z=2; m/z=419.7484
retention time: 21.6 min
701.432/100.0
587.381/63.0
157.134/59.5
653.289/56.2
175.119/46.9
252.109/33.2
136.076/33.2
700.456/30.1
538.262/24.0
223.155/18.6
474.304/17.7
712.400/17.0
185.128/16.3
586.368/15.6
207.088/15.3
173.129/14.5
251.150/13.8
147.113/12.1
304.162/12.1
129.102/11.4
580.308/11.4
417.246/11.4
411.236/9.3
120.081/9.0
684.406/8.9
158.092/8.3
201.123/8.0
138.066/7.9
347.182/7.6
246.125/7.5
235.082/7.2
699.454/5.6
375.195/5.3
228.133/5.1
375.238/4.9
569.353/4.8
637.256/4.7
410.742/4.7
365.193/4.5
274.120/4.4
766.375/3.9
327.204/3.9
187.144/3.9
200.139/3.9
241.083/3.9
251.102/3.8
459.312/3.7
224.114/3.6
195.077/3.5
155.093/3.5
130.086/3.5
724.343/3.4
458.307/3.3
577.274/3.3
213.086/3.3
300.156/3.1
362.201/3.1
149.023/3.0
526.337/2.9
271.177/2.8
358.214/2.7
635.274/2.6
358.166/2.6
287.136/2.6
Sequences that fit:
  HNIVISR: 0.50
  HNLVSLR: 0.35
  something else: 0.15
Neutral mass: 837.482 Da
Peak annotations (top candidate):
701.432/100.0 = y6
587.381/63.0 = y5
157.134/59.5 = unassigned
653.289/56.2 = unassigned
175.119/46.9 = y1
252.109/33.2 = b2
136.076/33.2 = unassigned
700.456/30.1 = unassigned
538.262/24.0 = unassigned
223.155/18.6 = unassigned
474.304/17.7 = y4
712.400/17.0 = unassigned
185.128/16.3 = unassigned
586.368/15.6 = unassigned
207.088/15.3 = unassigned
173.129/14.5 = unassigned
251.150/13.8 = unassigned
147.113/12.1 = unassigned
304.162/12.1 = unassigned
129.102/11.4 = unassigned
580.308/11.4 = unassigned
417.246/11.4 = unassigned
411.236/9.3 = precursor-NH3++
120.081/9.0 = unassigned
684.406/8.9 = y6-NH3
158.092/8.3 = y1-NH3
201.123/8.0 = unassigned
138.066/7.9 = unassigned
347.182/7.6 = b3-H2O
246.125/7.5 = unassigned
235.082/7.2 = b2-NH3
699.454/5.6 = unassigned
375.195/5.3 = unassigned
228.133/5.1 = unassigned
375.238/4.9 = y3
569.353/4.8 = unassigned
637.256/4.7 = unassigned
410.742/4.7 = precursor-H2O++
365.193/4.5 = b3
274.120/4.4 = unassigned
766.375/3.9 = unassigned
327.204/3.9 = internal-NIV
187.144/3.9 = unassigned
200.139/3.9 = unassigned
241.083/3.9 = unassigned
251.102/3.8 = unassigned
459.312/3.7 = unassigned
224.114/3.6 = a2
195.077/3.5 = unassigned
155.093/3.5 = unassigned
130.086/3.5 = unassigned
724.343/3.4 = unassigned
458.307/3.3 = unassigned
577.274/3.3 = unassigned
213.086/3.3 = unassigned
300.156/3.1 = unassigned
362.201/3.1 = unassigned
149.023/3.0 = unassigned
526.337/2.9 = unassigned
271.177/2.8 = unassigned
358.214/2.7 = unassigned
635.274/2.6 = unassigned
358.166/2.6 = unassigned
287.136/2.6 = unassigned

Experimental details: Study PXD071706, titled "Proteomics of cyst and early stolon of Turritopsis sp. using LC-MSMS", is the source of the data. Digested with trypsin. Instrument: LTQ Orbitrap, HCD.